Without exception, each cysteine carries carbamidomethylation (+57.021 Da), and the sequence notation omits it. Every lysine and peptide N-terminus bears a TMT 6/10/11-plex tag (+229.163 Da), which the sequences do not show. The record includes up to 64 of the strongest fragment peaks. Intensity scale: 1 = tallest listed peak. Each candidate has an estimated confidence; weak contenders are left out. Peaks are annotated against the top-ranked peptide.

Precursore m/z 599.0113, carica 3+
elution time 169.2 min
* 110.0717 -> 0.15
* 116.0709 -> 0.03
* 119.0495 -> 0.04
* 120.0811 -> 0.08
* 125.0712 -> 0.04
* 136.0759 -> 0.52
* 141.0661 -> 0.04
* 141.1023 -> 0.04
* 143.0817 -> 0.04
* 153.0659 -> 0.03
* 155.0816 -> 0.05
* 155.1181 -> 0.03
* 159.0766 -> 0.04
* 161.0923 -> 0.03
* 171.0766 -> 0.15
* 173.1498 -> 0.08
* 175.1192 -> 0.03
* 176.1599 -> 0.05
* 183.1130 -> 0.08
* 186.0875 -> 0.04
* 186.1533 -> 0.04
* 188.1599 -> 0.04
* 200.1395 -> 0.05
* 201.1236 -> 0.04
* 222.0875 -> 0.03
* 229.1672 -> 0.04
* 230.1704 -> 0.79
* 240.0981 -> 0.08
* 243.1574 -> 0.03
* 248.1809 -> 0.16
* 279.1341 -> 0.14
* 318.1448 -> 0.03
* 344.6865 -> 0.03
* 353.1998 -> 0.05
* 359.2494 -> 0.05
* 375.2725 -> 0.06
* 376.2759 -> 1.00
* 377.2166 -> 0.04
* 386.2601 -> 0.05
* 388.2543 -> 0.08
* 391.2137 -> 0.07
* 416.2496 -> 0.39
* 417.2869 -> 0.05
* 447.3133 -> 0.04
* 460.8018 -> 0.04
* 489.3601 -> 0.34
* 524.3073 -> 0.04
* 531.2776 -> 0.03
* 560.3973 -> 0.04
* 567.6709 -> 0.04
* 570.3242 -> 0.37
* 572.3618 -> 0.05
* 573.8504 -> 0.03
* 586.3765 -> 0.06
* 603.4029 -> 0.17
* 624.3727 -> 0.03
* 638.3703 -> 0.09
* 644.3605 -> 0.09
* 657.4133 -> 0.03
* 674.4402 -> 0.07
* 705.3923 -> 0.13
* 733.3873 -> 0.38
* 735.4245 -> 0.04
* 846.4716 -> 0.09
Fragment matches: 136.0759 (Y immonium), 141.0661 (internal SA-H2O), 155.0816 (internal PG), 159.0766 (internal SA), 183.1130 (internal LS-H2O), 186.0875 (internal AN), 201.1236 (internal LS), 230.1704 (cleaved tag), 318.1448 (internal PGY), 359.2494 (y1-NH3), 376.2759 (y1), 388.2543 (a1), 416.2496 (b1), 489.3601 (y2), 570.3242 (b3), 586.3765 (y3-NH3), 603.4029 (y3), 657.4133 (y4-NH3), 674.4402 (y4), 705.3923 (a4), 733.3873 (b4), 846.4716 (b5)
Top hit: WPGYLSTSANIK
Chance of being right: 99%
Also possible: none
Modifications: only the fixed ones
Molecular formula: C78[13C]8H133N17[15N]2O22
Calculated mass: 1794.0082 Da
Neutral mass: 1794.012 Da
Residues the ladder does not order: P2-G3, S6-S8

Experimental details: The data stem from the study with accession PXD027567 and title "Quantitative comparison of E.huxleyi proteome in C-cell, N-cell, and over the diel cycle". The sample was sourced from Emiliania huxleyi. Quantitative TMT proteomics of whole-cell Emiliania huxleyi proteome over a 24 hour light/dark cycle, and comparing calcifying C-cells with non-calcifying N-cells. The design samples time points across the diel cycle. Proteins were subjected to digestion with trypsin. MS2 spectra: HCD, acquired on Q Exactive HF.